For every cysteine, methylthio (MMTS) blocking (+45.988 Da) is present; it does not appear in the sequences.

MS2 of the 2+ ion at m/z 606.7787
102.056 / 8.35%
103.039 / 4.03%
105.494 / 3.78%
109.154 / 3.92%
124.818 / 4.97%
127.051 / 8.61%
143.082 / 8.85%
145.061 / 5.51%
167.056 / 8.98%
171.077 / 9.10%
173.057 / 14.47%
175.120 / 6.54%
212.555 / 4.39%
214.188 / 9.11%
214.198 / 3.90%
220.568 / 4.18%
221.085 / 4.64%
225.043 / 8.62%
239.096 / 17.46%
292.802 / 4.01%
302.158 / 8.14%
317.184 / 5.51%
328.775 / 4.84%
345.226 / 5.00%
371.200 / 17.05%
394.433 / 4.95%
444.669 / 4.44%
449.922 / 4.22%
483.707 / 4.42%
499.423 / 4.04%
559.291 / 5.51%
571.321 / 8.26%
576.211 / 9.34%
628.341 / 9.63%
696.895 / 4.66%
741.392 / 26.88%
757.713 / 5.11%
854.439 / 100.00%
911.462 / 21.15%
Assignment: GDEGP(ox)P(ox)GPEGLR
Probability correct: 90%
Calculated mass: 1211.5418 Da
Share of listed intensity explained: 61%
Backbone bonds with an ion: 8 of 11
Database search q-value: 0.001
From protein: Collagen alpha-1(VI) chain (Col6a1, Q04857)
Protein positions: 478-489
Identified fragments: 175.120 is y1 +R, 345.226 is y3 +GL, 571.321 is y5 +PE, 628.341 is y6 +G, 741.392 is y7 +P(ox), 371.200 is y7(2+), 854.439 is y8 +P(ox), 911.462 is y9 +G, 173.057 is b2 +GD, 145.061 is a2, 143.082 is internal-GP(ox)-CO, 171.077 is internal-GP(ox), 102.056 is immonium E

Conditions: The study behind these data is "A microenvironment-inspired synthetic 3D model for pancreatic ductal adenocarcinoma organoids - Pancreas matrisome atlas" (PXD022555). Organism of origin: Mus musculus. Recorded for this sample: strain: C57BL/6; material: pancreas; health: normal; extract: extracellular matrix proteins. enzyme=trypsin. Acquisition instrument: Q Exactive HF-X.